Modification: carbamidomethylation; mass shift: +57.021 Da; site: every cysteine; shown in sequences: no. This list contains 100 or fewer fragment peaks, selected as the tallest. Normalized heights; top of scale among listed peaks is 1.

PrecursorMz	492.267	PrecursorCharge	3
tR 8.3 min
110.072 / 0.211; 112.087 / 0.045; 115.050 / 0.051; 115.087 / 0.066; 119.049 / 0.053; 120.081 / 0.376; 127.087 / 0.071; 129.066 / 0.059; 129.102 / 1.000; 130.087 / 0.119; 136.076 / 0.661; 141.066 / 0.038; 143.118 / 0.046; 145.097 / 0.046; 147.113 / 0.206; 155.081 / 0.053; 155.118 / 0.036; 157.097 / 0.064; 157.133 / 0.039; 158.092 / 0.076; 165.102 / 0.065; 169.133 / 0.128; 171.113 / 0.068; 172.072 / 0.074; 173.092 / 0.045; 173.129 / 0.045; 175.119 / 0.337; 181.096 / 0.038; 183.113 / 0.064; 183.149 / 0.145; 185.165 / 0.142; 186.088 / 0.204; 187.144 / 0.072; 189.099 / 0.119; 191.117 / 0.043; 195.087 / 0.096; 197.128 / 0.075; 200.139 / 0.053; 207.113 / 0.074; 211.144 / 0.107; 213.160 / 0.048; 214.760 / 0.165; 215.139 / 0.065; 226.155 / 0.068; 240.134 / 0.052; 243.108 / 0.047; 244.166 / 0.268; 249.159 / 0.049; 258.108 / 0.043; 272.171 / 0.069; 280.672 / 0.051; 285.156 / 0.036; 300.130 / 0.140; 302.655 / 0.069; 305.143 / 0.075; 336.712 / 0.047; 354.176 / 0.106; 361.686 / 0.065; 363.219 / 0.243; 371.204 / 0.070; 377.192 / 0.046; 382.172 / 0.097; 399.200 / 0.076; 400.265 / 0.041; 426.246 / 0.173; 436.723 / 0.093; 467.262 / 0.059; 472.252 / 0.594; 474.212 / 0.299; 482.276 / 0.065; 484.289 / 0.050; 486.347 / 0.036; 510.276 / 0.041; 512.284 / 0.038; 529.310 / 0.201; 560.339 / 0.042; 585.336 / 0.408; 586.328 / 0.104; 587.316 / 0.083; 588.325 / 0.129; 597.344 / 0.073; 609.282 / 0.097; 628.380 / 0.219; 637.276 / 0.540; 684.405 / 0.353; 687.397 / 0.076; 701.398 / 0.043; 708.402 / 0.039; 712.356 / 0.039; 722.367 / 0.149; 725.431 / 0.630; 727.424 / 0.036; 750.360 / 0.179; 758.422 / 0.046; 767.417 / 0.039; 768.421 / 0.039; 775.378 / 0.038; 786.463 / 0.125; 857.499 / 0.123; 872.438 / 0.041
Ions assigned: 112.087 immonium R-NH3 | 129.102 y(1)-H2O | 130.087 y(1)-NH3 | 136.076 immonium Y | 147.113 y(1) | 226.155 y(2)-H2O | 244.166 y(2) | 363.219 y(6)++ | 400.265 y(3) | 474.212 b(4) | 482.276 PVER internal | 512.284 y(4)-NH3 | 529.310 y(4) | 609.282 a(5) | 628.380 y(5) | 637.276 b(5) | 708.402 y(6)-NH3 | 722.367 a(6) | 725.431 y(6) | 750.360 b(6)
Putative peptide: GRMEYLPVERPK
Reliability: very strong
Alternative assignments: none
PTMs: none
Theoretical neutral mass: 1473.7762 Da
Matched intensity: 40%
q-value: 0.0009
Protein: Tyrosinase copper-binding domain-containing protein (LOC100822036, I1I0Y3)
Organism: Brachypodium distachyon
Order taken from the database: G1-E4

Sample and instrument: The biological source of the sample is Brachypodium distachyon. Proteolysis: trypsin. Mass spectrometer Q Exactive HF, fragmentation HCD.